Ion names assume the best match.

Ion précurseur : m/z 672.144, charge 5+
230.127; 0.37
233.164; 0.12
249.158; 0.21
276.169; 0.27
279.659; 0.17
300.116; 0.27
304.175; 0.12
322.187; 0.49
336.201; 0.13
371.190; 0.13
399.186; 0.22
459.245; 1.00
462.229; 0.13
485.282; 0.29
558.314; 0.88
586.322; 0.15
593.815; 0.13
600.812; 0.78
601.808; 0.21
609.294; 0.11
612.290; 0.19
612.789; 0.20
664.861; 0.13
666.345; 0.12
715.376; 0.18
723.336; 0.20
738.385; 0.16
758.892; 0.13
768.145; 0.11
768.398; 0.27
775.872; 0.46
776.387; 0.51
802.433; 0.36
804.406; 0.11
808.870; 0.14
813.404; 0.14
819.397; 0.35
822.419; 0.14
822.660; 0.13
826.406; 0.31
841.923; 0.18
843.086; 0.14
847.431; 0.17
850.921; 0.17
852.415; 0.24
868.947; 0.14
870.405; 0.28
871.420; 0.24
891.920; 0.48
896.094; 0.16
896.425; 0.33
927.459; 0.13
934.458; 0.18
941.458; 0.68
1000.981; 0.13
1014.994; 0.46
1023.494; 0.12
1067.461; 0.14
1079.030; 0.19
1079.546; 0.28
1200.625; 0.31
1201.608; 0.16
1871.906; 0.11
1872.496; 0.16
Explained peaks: 322.187 = y2 | 459.245 = y3 | 230.127 = y3^2+ | 558.314 = y4 | 279.659 = y4^2+ | 336.201 = y5^2+ | 802.433 = y6 | 1200.625 = y10 | 600.812 = y10^2+ | 664.861 = y11^2+ | 738.385 = y12^2+ | 612.290 = b12^2+ | 775.872 = b15^2+ | 826.406 = b16^2+ | 891.920 = b17^2+ | 941.458 = b18^2+ | 1014.994 = b19^2+ | 1079.030 = b20^2+ | 819.397 = b23^3+ | 852.415 = b24^3+ | 896.094 = b25^3+ | 304.175 = y2-18 | 276.169 = int. FK | 300.116 = int. PSD | 399.186 = int. PSDV | 612.789 = b12^2+ M+1 | 896.425 = b25^3+ M+1
Call: ASEPAGGPRREDIVDTMVFKPSDVMLVHFR
Estimated confidence: 90%
Alternatives: none in contention
Chemical formula: C147H234N42O44S2
Calculated monoisotopic mass: 3355.6806 Da
Share of listed intensity explained: 60%
Cleavages seen: 13 of 29
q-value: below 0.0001
Source protein: Ataxin-2-like protein (ATXN2L, Q8WWM7)
Protein positions: 167-196
Taxon: Homo sapiens

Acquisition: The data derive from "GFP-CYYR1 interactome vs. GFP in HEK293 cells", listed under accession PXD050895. Sample origin: Homo sapiens. Recorded for this sample: strain: HEK293; material: cell lysate; extract: GFP-Trap affinity pull-down. The peptides result from digestion with trypsin. Acquisition details: instrument Q Exactive HF-X, fragmentation HCD.